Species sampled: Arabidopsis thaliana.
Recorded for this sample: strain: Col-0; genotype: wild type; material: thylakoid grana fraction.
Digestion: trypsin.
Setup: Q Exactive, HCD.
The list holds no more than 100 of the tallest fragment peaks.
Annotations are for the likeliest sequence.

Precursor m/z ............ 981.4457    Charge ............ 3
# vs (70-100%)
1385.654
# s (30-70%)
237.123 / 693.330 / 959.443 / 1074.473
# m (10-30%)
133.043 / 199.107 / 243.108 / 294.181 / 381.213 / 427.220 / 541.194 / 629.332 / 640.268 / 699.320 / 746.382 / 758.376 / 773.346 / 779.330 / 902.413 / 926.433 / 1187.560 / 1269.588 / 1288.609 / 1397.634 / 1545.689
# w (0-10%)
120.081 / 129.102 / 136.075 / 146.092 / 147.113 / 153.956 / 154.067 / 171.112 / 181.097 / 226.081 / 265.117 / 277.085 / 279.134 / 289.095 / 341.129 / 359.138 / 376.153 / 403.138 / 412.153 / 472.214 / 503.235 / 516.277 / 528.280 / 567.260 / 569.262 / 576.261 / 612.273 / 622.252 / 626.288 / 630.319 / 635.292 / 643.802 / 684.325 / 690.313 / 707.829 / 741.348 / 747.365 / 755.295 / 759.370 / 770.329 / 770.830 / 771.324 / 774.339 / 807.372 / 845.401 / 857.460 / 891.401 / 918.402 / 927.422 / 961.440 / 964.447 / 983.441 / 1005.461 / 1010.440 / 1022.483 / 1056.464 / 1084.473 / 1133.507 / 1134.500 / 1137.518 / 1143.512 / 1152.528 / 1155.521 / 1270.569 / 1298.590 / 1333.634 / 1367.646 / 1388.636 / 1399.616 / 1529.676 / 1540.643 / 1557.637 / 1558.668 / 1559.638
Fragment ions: y1 +K at 147.113, y2 +F at 294.181, y3 +S at 381.213, y4 +F at 528.280, y5 +T at 629.332, y6 +E at 758.376, y7 +S at 845.401, y8 +G at 902.413, y9 +G at 959.443, y10 +D at 1074.473, y11 +I at 1187.560, y12 +T at 1288.609, y13 +P at 1385.654, y13(2+) at 693.330, y14 +C(cam) at 1545.689, y14(2+) at 773.346, b2 +TY at 265.117, b3 +M(ox) at 412.153, b4 +E at 541.194, b5 +V at 640.268, b8 +KGT at 926.433, b9 +G at 983.441, b11 +TA at 1155.521, b12 +N at 1269.588, b12(2+) at 635.292, b13 +Q at 1397.634, b13(2+) at 699.320, b14(2+) +C(cam) at 779.330, y1-H2O at 129.102, y6-NH3 at 741.348, y10-H2O at 1056.464, y13-H2O at 1367.646, y13-H2O(2+) at 684.325, y22-NH3(2+) at 1143.512, b5-CH4SO at 576.261, b5-H2O at 622.252, b7-H2O at 807.372, b11-H2O at 1137.518, b11-H2O(2+) at 569.262, b12-H2O(2+) at 626.288, b13-CH4SO at 1333.634, b13-H2O(2+) at 690.313, b14-NH3 at 1540.643, b14-H2O(2+) at 770.329, b14-NH3(2+) at 770.830, b21-NH3(2+) at 1084.473, a2 at 237.123, a5 at 612.273, PT-CO internal at 171.112, PT-H2O internal at 181.097, PT internal at 199.107, NQ internal at 243.108, M(ox)E internal at 277.085, QC(cam) internal at 289.095, C(cam)PT-H2O internal at 341.129, C(cam)PT internal at 359.138, M(ox)EV internal at 376.153, NQC(cam) internal at 403.138, PTID internal at 427.220, imm F at 120.081, imm C(cam) at 133.043, imm Y at 136.075
Best match: TYM(ox)EVKGTGTANQC(cam)PTIDGGSETFSFK
ID confidence: high, 99%
Mods: oxidation on M3 and carbamidomethylation on C14
Elemental formula: C125H192N32O46S2
Calculated monoisotopic mass: 2941.3110 Da
Error: +1.5 ppm
Matched intensity: 78%
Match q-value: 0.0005
Observed mass: 2941.315 Da
Order not shown by the fragments: T1-Y2, K6-T8, T10-A11